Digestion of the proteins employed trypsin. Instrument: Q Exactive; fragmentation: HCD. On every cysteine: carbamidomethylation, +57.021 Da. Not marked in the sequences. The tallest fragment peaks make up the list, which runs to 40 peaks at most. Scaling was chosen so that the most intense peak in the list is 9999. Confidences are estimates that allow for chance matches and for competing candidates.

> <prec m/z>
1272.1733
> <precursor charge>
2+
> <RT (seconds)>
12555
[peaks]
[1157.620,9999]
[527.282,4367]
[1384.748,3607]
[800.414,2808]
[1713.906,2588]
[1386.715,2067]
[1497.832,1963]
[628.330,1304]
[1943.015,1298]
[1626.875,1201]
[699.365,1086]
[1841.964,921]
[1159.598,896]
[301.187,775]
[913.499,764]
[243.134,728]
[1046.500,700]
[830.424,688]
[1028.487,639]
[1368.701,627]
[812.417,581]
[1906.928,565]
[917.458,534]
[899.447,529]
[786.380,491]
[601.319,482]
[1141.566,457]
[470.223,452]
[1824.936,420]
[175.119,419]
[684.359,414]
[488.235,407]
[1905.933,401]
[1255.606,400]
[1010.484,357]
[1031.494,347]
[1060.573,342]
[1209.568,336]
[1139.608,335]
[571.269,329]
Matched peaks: b2 (243.134) | y3 (301.187) | y5 (527.282) | b6 (601.319) | y6 (628.330) | b7-H2O (684.359) | y7 (699.365) | y8 (800.414) | b8-H2O (812.417) | b8 (830.424) | b9-H2O (899.447) | y9 (913.499) | b9 (917.458) | b10-H2O (1028.487) | b10 (1046.500) | y10 (1060.573) | y11-H2O (1139.608) | b11-H2O (1141.566) | y11 (1157.620) | b12-H2O (1255.606) | b13-H2O (1368.701) | y13 (1384.748) | b13 (1386.715) | y14 (1497.832) | y15 (1626.875) | y16 (1713.906) | y17-NH3 (1824.936) | y17 (1841.964) | y18 (1943.015)
Sequence: IELSSATQSEINLPFITATPEGPK
Estimated probability: 99%
PTMs: none
Chemical formula: C113H183N27O39
Mass error: +6.1 ppm
Share of listed intensity explained: 90%
Backbone bonds with an ion: 15 of 23
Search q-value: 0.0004
Residues whose order the peaks leave open: I1-E2, L3-A6, N12-L13, P20-E21, G22-K24